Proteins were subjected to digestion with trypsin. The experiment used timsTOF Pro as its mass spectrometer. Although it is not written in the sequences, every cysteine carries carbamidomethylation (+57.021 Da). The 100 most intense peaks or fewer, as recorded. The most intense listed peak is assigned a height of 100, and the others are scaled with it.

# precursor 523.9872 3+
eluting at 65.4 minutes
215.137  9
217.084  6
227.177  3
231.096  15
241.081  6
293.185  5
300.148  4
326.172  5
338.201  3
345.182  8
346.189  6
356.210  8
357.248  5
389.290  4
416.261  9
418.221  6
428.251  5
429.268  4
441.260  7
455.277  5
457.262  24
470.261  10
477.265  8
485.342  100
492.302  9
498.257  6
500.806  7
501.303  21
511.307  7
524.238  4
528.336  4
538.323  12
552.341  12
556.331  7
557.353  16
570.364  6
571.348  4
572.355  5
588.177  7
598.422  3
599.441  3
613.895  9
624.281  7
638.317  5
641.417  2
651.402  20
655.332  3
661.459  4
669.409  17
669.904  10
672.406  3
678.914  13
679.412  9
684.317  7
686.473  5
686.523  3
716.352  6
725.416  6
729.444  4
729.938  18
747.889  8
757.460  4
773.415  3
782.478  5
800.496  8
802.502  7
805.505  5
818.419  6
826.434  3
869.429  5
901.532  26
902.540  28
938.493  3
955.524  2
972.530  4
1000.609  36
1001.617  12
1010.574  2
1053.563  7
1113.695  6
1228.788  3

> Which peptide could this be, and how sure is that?
LTELIVTDSIPLKK
Confidence in the match: confident, 99%

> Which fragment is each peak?
- 215.137: b2+
- 217.084: internal TD
- 227.177: internal LI
- 231.096: internal TE
- 326.172: b3-H2O+
- 429.268: a4+
- 457.262: b4+
- 485.342: y4+
- 492.302: y9-NH3++
- 500.806: y9++
- 552.341: b5-H2O+
- 557.353: y10++
- 598.422: y5+
- 613.895: y11++
- 651.402: b6-H2O+
- 669.409: b6+
- 782.478: y7-H2O+
- 800.496: y7+
- 901.532: y8+
- 902.540: y8+ isotope
- 972.530: b9+
- 1000.609: y9+
- 1001.617: y9+ isotope
- 1113.695: y10+

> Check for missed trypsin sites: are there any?
Yes, 1: after K13.

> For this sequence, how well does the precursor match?
With a calculated m/z of 523.9869, the error comes to +0.5 ppm.

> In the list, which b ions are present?
b2, b4, b6 and b9.